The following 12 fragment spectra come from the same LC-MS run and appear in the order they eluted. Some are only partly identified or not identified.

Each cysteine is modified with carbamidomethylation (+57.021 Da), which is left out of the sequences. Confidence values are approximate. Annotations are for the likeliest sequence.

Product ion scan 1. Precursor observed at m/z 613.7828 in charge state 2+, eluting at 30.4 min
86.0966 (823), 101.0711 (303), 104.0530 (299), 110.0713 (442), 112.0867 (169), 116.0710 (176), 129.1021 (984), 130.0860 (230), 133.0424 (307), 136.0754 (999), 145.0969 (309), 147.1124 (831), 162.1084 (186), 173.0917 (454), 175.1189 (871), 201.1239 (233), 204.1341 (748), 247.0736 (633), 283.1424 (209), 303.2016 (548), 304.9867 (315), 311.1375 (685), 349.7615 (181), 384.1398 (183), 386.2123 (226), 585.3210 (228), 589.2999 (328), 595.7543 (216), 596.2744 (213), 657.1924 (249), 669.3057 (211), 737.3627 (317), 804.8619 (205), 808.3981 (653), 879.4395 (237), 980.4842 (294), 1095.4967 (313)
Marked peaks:
  147.1124 y1 +K
  737.3627 y7
  808.3981 y8 +A
  879.4395 y9 +A
  980.4842 y10 +T
  1095.4967 y11 +D
  247.0736 b2 +MD
  129.1021 y1-18
  130.0860 y1-17
  86.0966 L/I immonium
  104.0530 M immonium
Top candidate: MDTAASSSSLEK (prob. 0.99)
Calculated monoisotopic mass: 1225.5496 Da
Bond coverage: 6 of 11
Measured neutral mass: 1225.551 Da
Residues the ladder does not order: S6-E11

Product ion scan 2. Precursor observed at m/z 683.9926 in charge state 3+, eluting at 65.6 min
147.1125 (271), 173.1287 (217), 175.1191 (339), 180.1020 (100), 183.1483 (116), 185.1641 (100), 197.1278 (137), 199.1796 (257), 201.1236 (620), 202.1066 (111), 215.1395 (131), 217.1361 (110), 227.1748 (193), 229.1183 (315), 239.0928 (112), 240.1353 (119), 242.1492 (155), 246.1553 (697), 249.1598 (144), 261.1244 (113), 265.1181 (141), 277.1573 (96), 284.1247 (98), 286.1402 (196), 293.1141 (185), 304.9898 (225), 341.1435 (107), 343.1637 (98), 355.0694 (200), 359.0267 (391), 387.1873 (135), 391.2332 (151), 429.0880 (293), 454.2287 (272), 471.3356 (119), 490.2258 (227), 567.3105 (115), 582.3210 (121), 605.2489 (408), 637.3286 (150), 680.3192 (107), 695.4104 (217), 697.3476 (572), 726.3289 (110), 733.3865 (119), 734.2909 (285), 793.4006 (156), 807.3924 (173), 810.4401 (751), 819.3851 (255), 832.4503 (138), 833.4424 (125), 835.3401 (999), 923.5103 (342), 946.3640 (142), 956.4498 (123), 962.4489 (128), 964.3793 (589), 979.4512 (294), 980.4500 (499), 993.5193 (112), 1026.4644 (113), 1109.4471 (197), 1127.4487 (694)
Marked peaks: none
Top candidate: unassigned
Measured neutral mass: 2048.956 Da

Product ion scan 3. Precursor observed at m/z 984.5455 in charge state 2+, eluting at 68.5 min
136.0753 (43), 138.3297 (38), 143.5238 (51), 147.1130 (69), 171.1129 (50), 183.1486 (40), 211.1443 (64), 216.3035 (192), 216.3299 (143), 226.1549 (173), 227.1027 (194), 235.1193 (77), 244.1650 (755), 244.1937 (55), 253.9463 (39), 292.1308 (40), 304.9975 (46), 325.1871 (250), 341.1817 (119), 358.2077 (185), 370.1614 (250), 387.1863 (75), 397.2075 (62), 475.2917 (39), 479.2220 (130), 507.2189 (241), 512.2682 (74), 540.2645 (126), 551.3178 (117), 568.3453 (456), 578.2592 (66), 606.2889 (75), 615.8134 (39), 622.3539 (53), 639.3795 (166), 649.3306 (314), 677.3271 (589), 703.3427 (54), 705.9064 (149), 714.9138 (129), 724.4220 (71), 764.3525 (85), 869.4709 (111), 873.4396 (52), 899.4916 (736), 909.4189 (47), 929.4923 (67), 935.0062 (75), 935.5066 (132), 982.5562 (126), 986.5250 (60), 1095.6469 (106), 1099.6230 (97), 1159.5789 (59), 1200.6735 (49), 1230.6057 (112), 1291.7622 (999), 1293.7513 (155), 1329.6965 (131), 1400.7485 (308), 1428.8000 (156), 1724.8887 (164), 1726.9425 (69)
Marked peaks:
  147.1130 y1 +K
  244.1650 y2 +P
  358.2077 y3 +N
  568.3453 y5 +PL
  639.3795 y6 +A
  869.4709 y8 +TE
  982.5562 y9 +L
  1095.6469 y10 +L
  1291.7622 y12 +PV
  1428.8000 y13 +H
  714.9138 y13^2
  899.4916 y16^2 +PEE[+14.0157]
  935.0062 y17^2 +A
  171.1129 b2 +VA
  397.2075 b4 +PE
  540.2645 b5 +E[+14.0157]
  677.3271 b6 +H
  873.4396 b8 +PV
  986.5250 b9 +L
  1099.6230 b10 +L
  1200.6735 b11 +T
  1329.6965 b12 +E
  1400.7485 b13 +A
  226.1549 y2-18
  341.1817 y3-17
  551.3178 y5-17
  622.3539 y6-17
  705.9064 y13-18^2
  512.2682 a5
  649.3306 a6
  183.1486 int(PL-28)
  211.1443 int(PL)
  227.1027 int(PE)
  235.1193 int(HP)
  325.1871 int(PLN)
  370.1614 int(PEE[+14.0157])
  507.2189 int(PEE[+14.0157]H)
  703.3427 int(PEE[+14.0157]HPV)
  935.5066 y17^2 isotope
Top candidate: VAPEE[+14.0157]HPVLLTEAPLNPK (prob. 0.85); or VAPE[+14.0157]EHPVLLTEAPLNPK (prob. 0.05)
Too few site-determining ions to place the modification firmly.
Calculated monoisotopic mass: 1967.0728 Da
Bond coverage: 14 of 17
Measured neutral mass: 1967.076 Da
Residues the ladder does not order: P3-E4, P7-V8, P14-L15

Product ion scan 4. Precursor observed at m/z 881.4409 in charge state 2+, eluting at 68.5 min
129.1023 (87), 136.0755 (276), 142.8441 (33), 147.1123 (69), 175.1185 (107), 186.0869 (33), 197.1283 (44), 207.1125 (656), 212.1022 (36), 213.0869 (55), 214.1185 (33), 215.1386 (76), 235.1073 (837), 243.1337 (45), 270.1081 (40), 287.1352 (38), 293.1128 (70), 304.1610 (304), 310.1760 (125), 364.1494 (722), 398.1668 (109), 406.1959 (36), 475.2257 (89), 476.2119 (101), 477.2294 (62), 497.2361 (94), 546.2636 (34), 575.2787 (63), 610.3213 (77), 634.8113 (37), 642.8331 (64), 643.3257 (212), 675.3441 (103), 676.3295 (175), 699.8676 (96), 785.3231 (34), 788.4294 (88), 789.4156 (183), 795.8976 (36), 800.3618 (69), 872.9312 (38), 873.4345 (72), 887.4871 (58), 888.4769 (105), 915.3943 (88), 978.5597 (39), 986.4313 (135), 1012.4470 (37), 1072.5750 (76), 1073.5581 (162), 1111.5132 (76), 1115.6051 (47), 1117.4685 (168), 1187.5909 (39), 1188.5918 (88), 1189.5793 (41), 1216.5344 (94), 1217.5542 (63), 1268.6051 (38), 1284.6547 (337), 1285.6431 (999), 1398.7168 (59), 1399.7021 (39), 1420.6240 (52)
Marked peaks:
  175.1185 y1 +R
  304.1610 y2 +E
  476.2119 y4 +GN[+0.9840]
  575.2787 y5 +V
  676.3295 y6 +T
  789.4156 y7 +I
  888.4769 y8 +V
  1073.5581 y10 +GQ
  1188.5918 y11 +D
  1285.6431 y12 +P
  643.3257 y12^2
  1398.7168 y13 +L
  699.8676 y13^2
  235.1073 b2 +AY
  364.1494 b3 +E
  477.2294 b4 +L
  1187.5909 b11
  287.1352 y2-17
  1268.6051 y12-17
  634.8113 y12-17^2
  207.1125 a2
  872.9312 prec-17^2
  186.0869 int(GQ)
  197.1283 int(IT-18)
  213.0869 int(PD)
  215.1386 int(IT)
  243.1337 int(EL)
  270.1081 int(PDG)
  293.1128 int(YE)
  398.1668 int(PDGQ)
  406.1959 int(YEL)
  497.2361 int(PDGQV)
  610.3213 int(PDGQVI)
  136.0755 Y immonium
  873.4345 prec-17^2 isotope
Top candidate: AYELPDGQVITVGN[+0.9840]ER (prob. 0.98)
Calculated monoisotopic mass: 1760.8581 Da
Bond coverage: 12 of 15
Measured neutral mass: 1760.867 Da
Residues the ladder does not order: A1-Y2, G7-Q8, G13-N14

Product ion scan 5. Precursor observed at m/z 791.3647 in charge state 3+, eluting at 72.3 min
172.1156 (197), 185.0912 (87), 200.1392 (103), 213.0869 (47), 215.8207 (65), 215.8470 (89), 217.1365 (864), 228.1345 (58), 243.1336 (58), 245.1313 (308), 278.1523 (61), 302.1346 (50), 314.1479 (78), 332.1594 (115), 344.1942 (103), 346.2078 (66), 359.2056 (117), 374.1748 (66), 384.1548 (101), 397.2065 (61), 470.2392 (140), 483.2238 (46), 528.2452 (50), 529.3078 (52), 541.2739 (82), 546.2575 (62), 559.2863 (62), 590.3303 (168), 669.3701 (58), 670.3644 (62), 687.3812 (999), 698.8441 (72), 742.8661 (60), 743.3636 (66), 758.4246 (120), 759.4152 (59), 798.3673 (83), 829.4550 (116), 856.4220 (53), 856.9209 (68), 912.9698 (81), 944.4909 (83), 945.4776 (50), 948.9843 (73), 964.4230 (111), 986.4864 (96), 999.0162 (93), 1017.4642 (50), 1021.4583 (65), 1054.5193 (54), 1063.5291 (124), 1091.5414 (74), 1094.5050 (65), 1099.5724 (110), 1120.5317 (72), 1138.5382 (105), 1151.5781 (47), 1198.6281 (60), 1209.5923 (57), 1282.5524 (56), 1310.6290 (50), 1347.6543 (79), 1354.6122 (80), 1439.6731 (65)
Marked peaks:
  278.1523 y2 +MK
  1282.5524 y10
  964.4230 y17^2
  185.0912 b2 +PS
  332.1594 b3 +F
  314.1479 b3-18
Top candidate: PSFLGMESAGIHETCYNSIMK (prob. 0.65)
Measured neutral mass: 2371.072 Da

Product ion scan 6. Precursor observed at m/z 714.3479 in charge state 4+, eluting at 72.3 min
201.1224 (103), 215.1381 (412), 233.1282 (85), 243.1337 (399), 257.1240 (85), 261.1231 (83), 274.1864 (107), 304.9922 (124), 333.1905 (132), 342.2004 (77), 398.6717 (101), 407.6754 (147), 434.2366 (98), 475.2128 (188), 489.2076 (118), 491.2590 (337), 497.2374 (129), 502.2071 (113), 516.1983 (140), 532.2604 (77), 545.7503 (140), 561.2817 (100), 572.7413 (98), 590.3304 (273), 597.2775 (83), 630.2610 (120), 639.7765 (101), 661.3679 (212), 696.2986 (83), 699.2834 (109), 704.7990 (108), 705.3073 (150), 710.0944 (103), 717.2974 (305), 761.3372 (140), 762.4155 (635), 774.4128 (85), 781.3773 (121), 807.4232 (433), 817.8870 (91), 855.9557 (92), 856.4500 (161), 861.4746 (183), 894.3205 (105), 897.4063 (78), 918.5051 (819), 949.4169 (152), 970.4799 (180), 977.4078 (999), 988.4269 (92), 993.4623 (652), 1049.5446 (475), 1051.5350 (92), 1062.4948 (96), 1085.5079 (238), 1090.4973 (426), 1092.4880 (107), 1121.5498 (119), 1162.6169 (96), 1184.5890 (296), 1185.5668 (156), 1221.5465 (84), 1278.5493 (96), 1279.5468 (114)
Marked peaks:
  274.1864 y2 +VR
  781.3773 y6
  993.4623 y8 +PD
  497.2374 y8^2
  1121.5498 y9 +K
  561.2817 y9^2
  774.4128 y13^2
  855.9557 y14^2 +Y
  894.3205 b7
  516.1983 b8^2 +H
  572.7413 b9^2 +L
  704.7990 b11^2 +YT
  761.3372 b12^2 +L
  817.8870 b13^2 +I
  1085.5079 b18-18^2
  710.0944 prec-17^4
  856.4500 y14^2 isotope
Top candidate: CKD[+14.0157]DEMTHLYTLIVKPDNTYEVR (prob. 0.30); or CKDD[+14.0157]EMTHLYTLIVKPDNTYEVR (prob. 0.30); or CKDDE[+14.0157]MTHLYTLIVKPDNTYEVR (prob. 0.20); or CK[+14.0157]DDEMTHLYTLIVKPDNTYEVR (prob. 0.05)
Too few site-determining ions to place the modification firmly.
Measured neutral mass: 2853.362 Da

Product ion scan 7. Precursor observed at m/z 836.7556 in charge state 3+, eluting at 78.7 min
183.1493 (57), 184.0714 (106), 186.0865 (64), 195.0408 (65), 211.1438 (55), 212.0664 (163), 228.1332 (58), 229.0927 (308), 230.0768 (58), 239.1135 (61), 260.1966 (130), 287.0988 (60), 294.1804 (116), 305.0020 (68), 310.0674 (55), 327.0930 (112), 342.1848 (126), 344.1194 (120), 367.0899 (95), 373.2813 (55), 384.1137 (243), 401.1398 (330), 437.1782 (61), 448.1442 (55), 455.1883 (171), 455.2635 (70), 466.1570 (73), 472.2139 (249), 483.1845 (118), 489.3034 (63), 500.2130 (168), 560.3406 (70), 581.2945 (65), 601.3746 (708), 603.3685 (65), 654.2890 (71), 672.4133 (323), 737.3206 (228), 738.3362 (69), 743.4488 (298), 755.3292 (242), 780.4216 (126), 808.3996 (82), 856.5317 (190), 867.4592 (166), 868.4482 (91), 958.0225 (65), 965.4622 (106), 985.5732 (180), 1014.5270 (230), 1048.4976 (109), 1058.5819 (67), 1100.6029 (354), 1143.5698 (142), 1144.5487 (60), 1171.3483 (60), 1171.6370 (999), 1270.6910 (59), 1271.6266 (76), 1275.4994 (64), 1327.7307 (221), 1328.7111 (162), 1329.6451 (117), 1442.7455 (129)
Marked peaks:
  260.1966 y2 +LK
  489.3034 y4 +TQ
  560.3406 y5 +A
  780.4216 y7 +GY
  867.4592 y8 +S
  1014.5270 y9 +F
  1143.5698 y10 +E
  1271.6266 y11 +Q
  239.1135 b2 +TH
  654.2890 b6
  755.3292 b7 +T
  965.4622 b9 +PL
  868.4482 y16-17^2
  737.3206 b7-18
  1048.4976 b10-18
  581.2945 b11-18^2
Top candidate: THTQDATPLTLGQEFSGYATQLK as its M+1 isotope (prob. 0.98)
Calculated monoisotopic mass: 2506.2340 Da
Bond coverage: 12 of 22
Measured neutral mass: 2507.245 Da (M+1 peak)
Residues the ladder does not order: T1-H2, T3-A6, P8-L9, T10-G12, G17-Y18, T20-Q21, L22-K23

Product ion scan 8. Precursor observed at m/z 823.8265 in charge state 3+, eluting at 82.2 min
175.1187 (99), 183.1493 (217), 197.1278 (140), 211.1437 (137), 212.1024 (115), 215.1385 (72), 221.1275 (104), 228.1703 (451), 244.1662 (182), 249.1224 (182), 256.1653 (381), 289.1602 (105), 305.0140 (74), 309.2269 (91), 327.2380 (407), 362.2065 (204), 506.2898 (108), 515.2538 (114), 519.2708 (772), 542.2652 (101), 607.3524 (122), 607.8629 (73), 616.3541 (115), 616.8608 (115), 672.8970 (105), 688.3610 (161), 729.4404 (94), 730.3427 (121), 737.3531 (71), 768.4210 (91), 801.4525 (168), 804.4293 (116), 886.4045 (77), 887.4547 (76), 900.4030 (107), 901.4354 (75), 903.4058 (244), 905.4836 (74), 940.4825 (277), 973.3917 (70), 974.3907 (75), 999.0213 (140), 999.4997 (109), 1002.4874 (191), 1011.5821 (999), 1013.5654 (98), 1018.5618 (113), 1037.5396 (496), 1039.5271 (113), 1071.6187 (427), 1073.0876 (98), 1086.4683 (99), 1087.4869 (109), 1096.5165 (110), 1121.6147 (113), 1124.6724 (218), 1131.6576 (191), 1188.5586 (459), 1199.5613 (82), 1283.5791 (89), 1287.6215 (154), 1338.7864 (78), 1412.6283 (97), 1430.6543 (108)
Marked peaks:
  244.1662 y2 +PK
  688.3610 y6
  801.4525 y7 +L
  1011.5821 y9 +PL
  506.2898 y9^2
  1124.6724 y10 +L
  1338.7864 y12 +TI
  1071.6187 y21^2
  228.1703 b2 +VK
  327.2380 b3 +V
  616.3541 b13^2
  672.8970 b14^2 +I
  729.4404 b15^2 +L
  211.1437 b2-17
  309.2269 b3-18
  607.3524 b13-18^2
  256.1653 int(VVG)
  616.8608 b13^2 isotope
Top candidate: VKVPVVGGHSGITILPLLSQTQPK as its M+1 isotope (prob. 0.90)
Calculated monoisotopic mass: 2467.4526 Da
Bond coverage: 9 of 23
Measured neutral mass: 2468.458 Da (M+1 peak)
Residues the ladder does not order: V1-K2, P4-I12, P16-L17, S19-Q22, P23-K24

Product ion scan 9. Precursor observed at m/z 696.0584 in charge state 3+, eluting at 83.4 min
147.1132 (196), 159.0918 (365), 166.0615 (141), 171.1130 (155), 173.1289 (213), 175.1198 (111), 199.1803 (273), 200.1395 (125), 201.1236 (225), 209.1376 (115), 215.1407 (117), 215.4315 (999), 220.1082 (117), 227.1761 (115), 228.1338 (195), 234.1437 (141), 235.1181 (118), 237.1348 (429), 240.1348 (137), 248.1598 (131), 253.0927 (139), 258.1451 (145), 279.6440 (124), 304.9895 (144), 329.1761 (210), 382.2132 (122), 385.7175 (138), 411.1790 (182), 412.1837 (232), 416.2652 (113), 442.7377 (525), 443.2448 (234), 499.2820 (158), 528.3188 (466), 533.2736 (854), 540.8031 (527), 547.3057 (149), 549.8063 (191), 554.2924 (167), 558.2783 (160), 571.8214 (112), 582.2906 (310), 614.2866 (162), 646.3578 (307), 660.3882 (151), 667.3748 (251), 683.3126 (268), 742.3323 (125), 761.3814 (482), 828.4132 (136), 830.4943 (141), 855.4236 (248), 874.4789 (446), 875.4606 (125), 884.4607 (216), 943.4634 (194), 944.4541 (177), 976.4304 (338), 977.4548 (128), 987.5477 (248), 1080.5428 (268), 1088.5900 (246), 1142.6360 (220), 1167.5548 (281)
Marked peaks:
  147.1132 y1 +K
  248.1598 y2 +T
  533.2736 y5 +PGM
  646.3578 y6 +L
  761.3814 y7 +D
  874.4789 y8 +I
  987.5477 y9 +L
  1088.5900 y10 +T
  237.1348 b2 +VH
  558.2783 b5 +SPH
  279.6440 b5^2
  329.1761 b6^2 +V
  385.7175 b7^2 +L
  884.4607 b8 +N
  442.7377 b8^2
  499.2820 b9^2 +L
  549.8063 b10^2 +T
  540.8031 b10-18^2
  209.1376 a2
Top candidate: VHSPHVLNLTLIDLPGMTK as its M+1 isotope (prob. 0.99)
Calculated monoisotopic mass: 2084.1452 Da
Bond coverage: 13 of 18
Measured neutral mass: 2085.153 Da (M+1 peak)
Residues the ladder does not order: V1-H2, S3-H5, P15-M17

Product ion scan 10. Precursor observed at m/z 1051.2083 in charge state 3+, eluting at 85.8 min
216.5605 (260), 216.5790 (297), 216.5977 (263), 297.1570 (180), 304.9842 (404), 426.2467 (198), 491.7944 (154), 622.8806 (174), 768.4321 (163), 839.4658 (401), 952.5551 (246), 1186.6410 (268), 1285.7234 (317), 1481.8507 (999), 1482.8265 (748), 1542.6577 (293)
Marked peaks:
  426.2467 y4
  768.4321 y8
  839.4658 y9 +A
  952.5551 y10 +I
  1186.6410 y12 +SF
  1285.7234 y13 +V
  1481.8507 y15 +PV
  1542.6577 b14
Top candidate: AAEFLMEHNQGENAKPVVSFIAGLTAPPGR (prob. 0.90)
Calculated monoisotopic mass: 3150.5921 Da
Bond coverage: 8 of 29
Measured neutral mass: 3150.603 Da
Residues the ladder does not order: A1-A14, P16-V17, S19-F20, G23-A26, P27-R30

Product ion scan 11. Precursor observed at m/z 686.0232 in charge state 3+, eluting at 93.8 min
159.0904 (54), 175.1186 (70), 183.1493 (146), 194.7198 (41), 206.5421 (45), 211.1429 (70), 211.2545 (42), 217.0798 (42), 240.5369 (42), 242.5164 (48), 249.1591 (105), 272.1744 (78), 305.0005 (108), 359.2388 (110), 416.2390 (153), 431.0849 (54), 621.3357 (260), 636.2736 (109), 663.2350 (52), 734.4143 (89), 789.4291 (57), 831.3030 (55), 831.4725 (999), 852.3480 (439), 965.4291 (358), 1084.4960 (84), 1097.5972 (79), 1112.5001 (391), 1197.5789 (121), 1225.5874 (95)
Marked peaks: none
Top candidate: no peptide assigned
Measured neutral mass: 2055.048 Da

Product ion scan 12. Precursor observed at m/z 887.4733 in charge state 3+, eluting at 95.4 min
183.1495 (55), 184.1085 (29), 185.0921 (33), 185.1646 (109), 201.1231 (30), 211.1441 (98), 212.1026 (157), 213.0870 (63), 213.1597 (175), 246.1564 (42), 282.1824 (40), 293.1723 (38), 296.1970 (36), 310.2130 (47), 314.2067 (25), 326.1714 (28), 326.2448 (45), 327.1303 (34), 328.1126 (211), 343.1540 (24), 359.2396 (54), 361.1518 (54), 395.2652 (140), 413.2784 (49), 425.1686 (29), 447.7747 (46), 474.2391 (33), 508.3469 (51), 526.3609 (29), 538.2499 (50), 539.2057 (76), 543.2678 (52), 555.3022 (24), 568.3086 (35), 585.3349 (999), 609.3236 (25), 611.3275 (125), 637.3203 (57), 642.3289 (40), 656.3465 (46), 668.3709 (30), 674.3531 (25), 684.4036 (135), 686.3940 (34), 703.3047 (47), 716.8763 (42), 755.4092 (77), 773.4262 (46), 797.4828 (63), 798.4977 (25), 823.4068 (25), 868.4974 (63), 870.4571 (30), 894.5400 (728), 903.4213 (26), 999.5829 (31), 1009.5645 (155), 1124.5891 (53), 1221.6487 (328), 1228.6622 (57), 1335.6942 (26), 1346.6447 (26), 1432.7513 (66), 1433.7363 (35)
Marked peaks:
  246.1564 y2 +AR
  585.3349 y5 +PE[+14.0157]V
  293.1723 y5^2
  684.4036 y6 +V
  797.4828 y7 +L
  894.5400 y8 +P
  447.7747 y8^2
  1009.5645 y9 +D
  1124.5891 y10 +D
  1221.6487 y11 +P
  611.3275 y11^2
  1335.6942 y12 +N
  1432.7513 y13 +P
  716.8763 y13^2
  213.1597 b2 +VL
  326.2448 b3 +L
  413.2784 b4 +S
  526.3609 b5 +I
  686.3940 b6 +C
  773.4262 b7 +S
  999.5829 b9 +LL
  1228.6622 b11 +ND
  568.3086 y5-17
  395.2652 b4-18
  508.3469 b5-18
  755.4092 b7-18
  868.4974 b8-18
  185.1646 a2
  183.1495 int(PL-28)
  184.1085 int(PN-28)
  185.0921 int(DP-28)
  201.1231 int(LS)
  211.1441 int(PL)
  212.1026 int(PN)
  213.0870 int(DP)
  296.1970 int(LLS-18)
  310.2130 int(PLV)
  314.2067 int(LLS)
  326.1714 int(DPL)
  327.1303 int(NDP)
  328.1126 int(PDD)
  361.1518 int(SIC)
  425.1686 int(PDDP)
  474.2391 int(LSIC)
  538.2499 int(PDDPL)
  637.3203 int(PDDPLV)
Top candidate: VLLSICSLLNDPNPDDPLVPE[+14.0157]VAR (prob. 0.80); or VLLSICSLLNDPNPDDPLVPEVAR[+14.0157] (prob. 0.10)
Too few site-determining ions to place the modification firmly.
Measured neutral mass: 2659.398 Da

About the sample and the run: Cleavage enzyme: trypsin. The fragmentation method was HCD, and the measurements were made on Q Exactive HF-X.